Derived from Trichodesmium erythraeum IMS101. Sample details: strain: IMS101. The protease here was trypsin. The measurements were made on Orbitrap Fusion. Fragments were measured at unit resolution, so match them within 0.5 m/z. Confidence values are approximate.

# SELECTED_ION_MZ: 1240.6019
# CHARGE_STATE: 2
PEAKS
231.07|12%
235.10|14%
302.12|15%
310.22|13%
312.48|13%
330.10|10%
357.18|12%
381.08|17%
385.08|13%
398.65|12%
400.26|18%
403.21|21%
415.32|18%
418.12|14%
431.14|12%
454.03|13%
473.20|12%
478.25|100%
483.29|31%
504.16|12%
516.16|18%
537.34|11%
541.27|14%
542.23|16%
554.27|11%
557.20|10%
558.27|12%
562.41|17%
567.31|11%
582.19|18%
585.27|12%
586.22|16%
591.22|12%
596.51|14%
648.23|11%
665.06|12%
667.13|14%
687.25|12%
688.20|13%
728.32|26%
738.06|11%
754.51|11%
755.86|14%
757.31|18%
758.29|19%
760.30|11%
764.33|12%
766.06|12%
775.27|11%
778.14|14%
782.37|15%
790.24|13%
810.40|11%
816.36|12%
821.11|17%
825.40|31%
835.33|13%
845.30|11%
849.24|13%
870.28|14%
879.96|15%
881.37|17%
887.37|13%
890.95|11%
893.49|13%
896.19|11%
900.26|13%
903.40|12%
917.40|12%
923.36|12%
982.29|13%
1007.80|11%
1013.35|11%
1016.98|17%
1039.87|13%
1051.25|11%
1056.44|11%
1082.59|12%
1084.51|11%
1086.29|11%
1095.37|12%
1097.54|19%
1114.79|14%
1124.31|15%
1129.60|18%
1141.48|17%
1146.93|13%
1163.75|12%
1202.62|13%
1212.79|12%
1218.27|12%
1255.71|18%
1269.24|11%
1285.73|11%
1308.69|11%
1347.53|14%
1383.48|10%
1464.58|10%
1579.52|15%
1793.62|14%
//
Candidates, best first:
1. SWESLFTFVQNC(cam)GVSFLPAYK 0.98
Mods: carbamidomethylation on C12; Taxon: Trichodesmium erythraeum
Identified fragments: 310.22 y2, 381.08 y3, 385.08 b3-H2O, 403.21 b3, 478.25 y4, 585.27 b5-H2O, 591.22 y5, 825.40 y7, 1097.54 b9, 1141.48 y10, 1255.71 y11, 1383.48 y12